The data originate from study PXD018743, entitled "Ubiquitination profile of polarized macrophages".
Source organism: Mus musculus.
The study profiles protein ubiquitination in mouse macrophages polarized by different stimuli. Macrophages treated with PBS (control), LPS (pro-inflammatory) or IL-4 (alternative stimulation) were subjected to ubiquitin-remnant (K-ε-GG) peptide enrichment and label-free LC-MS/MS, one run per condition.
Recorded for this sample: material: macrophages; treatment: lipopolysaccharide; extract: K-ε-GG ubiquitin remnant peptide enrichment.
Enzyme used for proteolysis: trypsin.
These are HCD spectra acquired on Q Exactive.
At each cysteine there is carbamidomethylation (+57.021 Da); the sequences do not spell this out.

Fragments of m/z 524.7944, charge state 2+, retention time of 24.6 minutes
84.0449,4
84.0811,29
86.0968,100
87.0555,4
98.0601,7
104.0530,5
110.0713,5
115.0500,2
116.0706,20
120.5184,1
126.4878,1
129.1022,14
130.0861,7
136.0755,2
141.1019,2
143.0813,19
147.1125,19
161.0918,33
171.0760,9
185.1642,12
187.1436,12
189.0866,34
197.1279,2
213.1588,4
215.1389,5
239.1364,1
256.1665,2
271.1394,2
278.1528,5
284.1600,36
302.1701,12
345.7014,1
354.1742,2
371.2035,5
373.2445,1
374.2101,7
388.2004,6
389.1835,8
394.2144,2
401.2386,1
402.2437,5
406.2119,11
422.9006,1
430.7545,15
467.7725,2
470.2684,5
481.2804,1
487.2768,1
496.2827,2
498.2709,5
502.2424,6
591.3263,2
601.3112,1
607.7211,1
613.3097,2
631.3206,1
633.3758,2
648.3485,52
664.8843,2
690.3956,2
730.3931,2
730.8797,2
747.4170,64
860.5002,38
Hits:
1. STIVK(gg)QMK - 0.99
Mods: a diglycine remnant of ubiquitin on K5
Elemental formula: C44H81N13O14S
Calculated mass: 1047.5747 Da
Matched intensity: 85%
Cleavages seen: 7 of 7
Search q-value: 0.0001
Measured neutral mass: 1047.574 Da
Peaks accounted for: 84.0449 (immonium Q-NH3), 84.0811 (immonium K-NH3), 86.0968 (immonium L/I), 104.0530 (immonium M), 129.1022 (y1-H2O+), 130.0861 (y1-NH3+), 147.1125 (y1+), 161.0918 (a2+), 171.0760 (b2-H2O+), 185.1642 (int. IV-CO), 187.1436 (int. TI-CO), 189.0866 (b2+), 197.1279 (int. TI-H2O), 213.1588 (int. IV), 215.1389 (int. TI), 278.1528 (y2+), 284.1600 (b3-H2O+), 302.1701 (b3+), 371.2035 (int. K(gg)Q), 373.2445 (a4+), 374.2101 (y5++), 388.2004 (y3-H2O+), 389.1835 (y3-NH3+), 401.2386 (b4+), 406.2119 (y3+), 430.7545 (y6++), 470.2684 (int. VK(gg)Q), 481.2804 (y7++), 502.2424 (int. K(gg)QM), 601.3112 (int. VK(gg)QM), 631.3206 (y4-NH3+), 648.3485 (y4+), 730.3931 (y5-NH3+), 747.4170 (y5+), 860.5002 (y6+)